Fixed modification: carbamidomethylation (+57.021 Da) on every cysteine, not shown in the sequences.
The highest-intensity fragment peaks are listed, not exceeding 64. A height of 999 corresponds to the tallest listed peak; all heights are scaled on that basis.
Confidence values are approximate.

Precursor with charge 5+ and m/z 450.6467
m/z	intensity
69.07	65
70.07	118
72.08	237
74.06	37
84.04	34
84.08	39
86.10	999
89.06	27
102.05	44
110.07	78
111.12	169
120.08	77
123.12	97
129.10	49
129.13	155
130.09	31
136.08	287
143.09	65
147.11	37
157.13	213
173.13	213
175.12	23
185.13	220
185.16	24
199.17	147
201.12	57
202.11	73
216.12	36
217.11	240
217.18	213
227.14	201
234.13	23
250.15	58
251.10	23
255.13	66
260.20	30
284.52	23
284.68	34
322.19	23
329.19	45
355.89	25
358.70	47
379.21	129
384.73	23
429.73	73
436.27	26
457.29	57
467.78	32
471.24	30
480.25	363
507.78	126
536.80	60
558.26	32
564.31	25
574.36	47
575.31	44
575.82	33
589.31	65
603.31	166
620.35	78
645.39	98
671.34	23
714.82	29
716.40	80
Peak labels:
m/z 175.12: y1
m/z 329.19: y3
m/z 457.29: y4
m/z 620.35: y5
m/z 379.21: y6 2+
m/z 429.73: y7 2+
m/z 480.25: y8 2+
m/z 536.80: y9 2+
m/z 201.12: b2
m/z 507.78: b9 2+
m/z 589.31: b10 2+
m/z 173.13: a2
m/z 70.07: P immonium
m/z 72.08: V immonium
m/z 74.06: T immonium
m/z 84.08: K-NH3 immonium
m/z 86.10: L/I immonium
m/z 110.07: H immonium
m/z 136.08: Y immonium
Best match: SISRKDLVDYITTHYKGPR
Confidence: 99%
Monoisotopic mass: 2248.1964 Da
Source protein: Mitochondrial-processing peptidase subunit beta (PMPCB, O75439)
Position in protein: 220-238
Species: Homo sapiens
Observed mass: 2248.197 Da
Residues whose order the peaks leave open: S1-I2, S3-D9, G17-P18

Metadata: Organism(s): Homo sapiens. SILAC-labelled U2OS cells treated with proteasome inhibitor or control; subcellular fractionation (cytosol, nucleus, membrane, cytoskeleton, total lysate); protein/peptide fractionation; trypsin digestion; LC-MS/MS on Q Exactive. Conditions of this sample: strain: U2OS; material: cells; method: SILAC labelling, Q Exactive. Digestion enzyme: trypsin. Note that fragmentation was by HCD.